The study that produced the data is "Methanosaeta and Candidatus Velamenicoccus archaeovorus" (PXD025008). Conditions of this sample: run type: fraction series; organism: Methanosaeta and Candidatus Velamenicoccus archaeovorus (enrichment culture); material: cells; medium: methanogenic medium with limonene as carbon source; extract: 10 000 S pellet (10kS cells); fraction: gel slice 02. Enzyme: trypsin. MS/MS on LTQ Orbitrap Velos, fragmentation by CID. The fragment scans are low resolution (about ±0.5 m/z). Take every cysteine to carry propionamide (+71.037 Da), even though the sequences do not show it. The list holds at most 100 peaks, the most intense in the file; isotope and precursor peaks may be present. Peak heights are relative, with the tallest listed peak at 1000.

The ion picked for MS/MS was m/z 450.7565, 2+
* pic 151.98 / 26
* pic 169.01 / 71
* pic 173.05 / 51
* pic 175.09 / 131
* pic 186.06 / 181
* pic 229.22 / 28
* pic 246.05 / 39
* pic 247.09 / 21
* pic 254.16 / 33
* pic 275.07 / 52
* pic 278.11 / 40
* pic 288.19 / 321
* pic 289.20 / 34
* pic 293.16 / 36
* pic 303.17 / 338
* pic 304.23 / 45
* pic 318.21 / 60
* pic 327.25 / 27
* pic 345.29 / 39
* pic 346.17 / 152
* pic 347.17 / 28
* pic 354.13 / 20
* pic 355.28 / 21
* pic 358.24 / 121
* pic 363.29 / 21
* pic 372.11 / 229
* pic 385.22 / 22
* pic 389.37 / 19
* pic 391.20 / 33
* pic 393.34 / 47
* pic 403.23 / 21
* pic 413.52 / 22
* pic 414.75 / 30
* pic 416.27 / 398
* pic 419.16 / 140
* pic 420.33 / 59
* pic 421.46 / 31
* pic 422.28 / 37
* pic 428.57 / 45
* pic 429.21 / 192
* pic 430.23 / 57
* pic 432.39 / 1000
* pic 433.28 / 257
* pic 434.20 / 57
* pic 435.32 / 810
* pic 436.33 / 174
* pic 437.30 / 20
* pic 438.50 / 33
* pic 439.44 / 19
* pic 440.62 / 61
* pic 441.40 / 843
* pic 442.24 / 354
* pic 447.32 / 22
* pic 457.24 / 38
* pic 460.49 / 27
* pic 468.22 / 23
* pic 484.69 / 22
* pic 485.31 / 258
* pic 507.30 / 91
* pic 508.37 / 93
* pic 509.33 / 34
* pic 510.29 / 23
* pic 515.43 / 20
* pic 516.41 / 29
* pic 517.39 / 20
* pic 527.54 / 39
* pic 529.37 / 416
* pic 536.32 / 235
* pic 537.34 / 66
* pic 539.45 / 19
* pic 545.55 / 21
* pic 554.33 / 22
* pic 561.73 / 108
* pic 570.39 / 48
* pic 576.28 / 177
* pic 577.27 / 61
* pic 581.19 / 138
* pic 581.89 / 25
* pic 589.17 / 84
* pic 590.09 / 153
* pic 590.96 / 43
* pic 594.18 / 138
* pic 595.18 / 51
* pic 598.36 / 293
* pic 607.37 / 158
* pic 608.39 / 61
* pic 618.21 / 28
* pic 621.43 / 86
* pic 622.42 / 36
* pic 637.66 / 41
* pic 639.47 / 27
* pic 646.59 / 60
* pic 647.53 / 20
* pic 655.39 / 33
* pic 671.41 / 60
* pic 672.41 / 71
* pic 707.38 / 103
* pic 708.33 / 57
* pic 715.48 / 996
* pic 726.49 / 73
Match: GQWIIGAR
P(correct): 99%
PTMs: none; Formula: C41H65N13O10; Mass error: +0.8 ppm; Share of listed intensity explained: 38%; Precursor neutral mass: 899.498 Da
Ion assignments:
y6: 715.48
parent-H2O++: 441.40
y5: 529.37
y4: 416.27
y3: 303.17
b5: 598.36
b4: 485.31
b3: 372.11
b2: 186.06
y1: 175.09
y6++: 358.24
b7: 726.49
b2-NH3: 169.01
b6: 655.39
b4-NH3: 468.22
b3-H2O: 354.13